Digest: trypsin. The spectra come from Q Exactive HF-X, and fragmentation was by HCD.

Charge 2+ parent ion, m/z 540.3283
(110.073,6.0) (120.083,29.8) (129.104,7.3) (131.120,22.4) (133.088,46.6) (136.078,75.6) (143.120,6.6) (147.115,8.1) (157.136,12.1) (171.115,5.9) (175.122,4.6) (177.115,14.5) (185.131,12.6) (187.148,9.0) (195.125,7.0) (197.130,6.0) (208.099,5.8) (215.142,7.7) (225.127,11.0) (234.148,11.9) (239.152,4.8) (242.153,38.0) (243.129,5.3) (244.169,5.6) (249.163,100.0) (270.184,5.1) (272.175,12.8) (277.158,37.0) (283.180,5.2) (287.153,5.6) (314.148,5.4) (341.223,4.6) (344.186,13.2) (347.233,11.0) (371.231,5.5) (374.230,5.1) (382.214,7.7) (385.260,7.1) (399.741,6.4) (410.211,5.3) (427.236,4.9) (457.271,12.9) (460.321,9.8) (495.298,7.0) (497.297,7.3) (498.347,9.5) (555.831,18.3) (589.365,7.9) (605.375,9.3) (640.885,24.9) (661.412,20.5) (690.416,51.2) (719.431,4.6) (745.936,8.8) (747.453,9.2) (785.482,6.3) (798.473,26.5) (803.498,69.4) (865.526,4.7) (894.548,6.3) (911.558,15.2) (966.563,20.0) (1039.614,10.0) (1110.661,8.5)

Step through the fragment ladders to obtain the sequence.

Charge 2+ and m/z 540.3283 put the neutral mass of the precursor at 1078.642 Da.

y ladder from the C-terminus, baseline water + proton = 19.018:
y1 147.115: +128.097 = K
y2 234.148: +87.033 = S
y3 347.233: +113.085 = L/I
y4 460.321: +113.088 = L/I
y5 589.365: +129.044 = E
y6 690.416: +101.051 = T
y7 803.498: +113.082 = L/I
y8 966.563: +163.065 = Y
From the end of the y ladder to the whole peptide (MH+): 113.09 = L/I

The peptide assignment is LYLTELLSK, for which the calculated mass is 1078.627 Da. Note that the steps do not separate L from I.

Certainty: 99%
Ion assignments: 249.16 -> a2, 136.08 -> Y immonium, 803.50 -> y7, 690.42 -> y6, 277.16 -> b2, 966.56 -> y8, 344.19 -> int. LTE, 457.27 -> int. LTEL, 234.15 -> y2, 347.23 -> y3, 460.32 -> y4, 187.15 -> int. LT-CO, 147.12 -> y1, 589.37 -> y5, 215.14 -> int. LT, 129.10 -> y1-H2O, 785.48 -> y7-H2O, 197.13 -> int. LT-H2O
Apparently also in the isolation window: LQVGLAQLHYLLPR (3+), giving 175.12 -> y1, 242.15 -> b2, 272.18 -> y2, 341.22 -> b3, 385.26 -> y3, 498.35 -> y4, 661.41 -> y5, 798.47 -> y6, 911.56 -> y7, 1039.61 -> y8, 1110.66 -> y9